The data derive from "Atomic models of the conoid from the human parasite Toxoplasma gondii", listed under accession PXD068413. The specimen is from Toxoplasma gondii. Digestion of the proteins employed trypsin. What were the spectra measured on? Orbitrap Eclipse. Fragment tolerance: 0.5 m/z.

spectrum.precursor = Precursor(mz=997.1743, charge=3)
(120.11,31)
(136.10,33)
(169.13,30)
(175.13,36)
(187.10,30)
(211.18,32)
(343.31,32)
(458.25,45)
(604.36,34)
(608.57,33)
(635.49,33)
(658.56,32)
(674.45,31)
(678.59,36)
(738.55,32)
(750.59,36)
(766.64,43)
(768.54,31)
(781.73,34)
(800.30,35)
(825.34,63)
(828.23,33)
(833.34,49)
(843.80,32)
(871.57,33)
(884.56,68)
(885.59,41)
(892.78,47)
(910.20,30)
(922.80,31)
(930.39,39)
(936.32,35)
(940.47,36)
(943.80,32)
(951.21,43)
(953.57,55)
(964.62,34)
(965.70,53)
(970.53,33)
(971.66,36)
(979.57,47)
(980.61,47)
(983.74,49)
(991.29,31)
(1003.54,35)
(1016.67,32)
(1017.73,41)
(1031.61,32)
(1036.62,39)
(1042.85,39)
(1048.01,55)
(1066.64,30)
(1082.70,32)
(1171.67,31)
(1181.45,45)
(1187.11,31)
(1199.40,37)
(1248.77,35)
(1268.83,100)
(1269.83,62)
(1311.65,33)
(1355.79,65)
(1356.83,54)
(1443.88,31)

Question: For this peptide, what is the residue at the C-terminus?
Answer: Arginine, R.

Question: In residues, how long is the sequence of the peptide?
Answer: 29 residues in total.

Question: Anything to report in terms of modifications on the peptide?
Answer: None to report.

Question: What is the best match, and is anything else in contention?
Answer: DVQDLSSFSSASTPLVSPAESPLLSTTPR
Certainty: 0.99

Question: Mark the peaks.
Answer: 175.13 (y1), 674.45 (y6), 884.56 (y8), 971.66 (y9), 1171.67 (y11), 1268.83 (y12), 1355.79 (y13), 833.34 (y16^2), 343.31 (b3), 458.25 (b4), 979.57 (b9), 1066.64 (b10), 768.54 (b15^2), 910.20 (b18^2), 991.29 (p-H2O^3), 120.11 (Imm-F), 885.59 (y8 iso1), 1269.83 (y12 iso1), 1356.83 (y13 iso1)

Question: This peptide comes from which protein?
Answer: NAD(+)/NADH kinase domain-containing protein (TGME49_244700, S8GFH2), residues 2094 to 2122.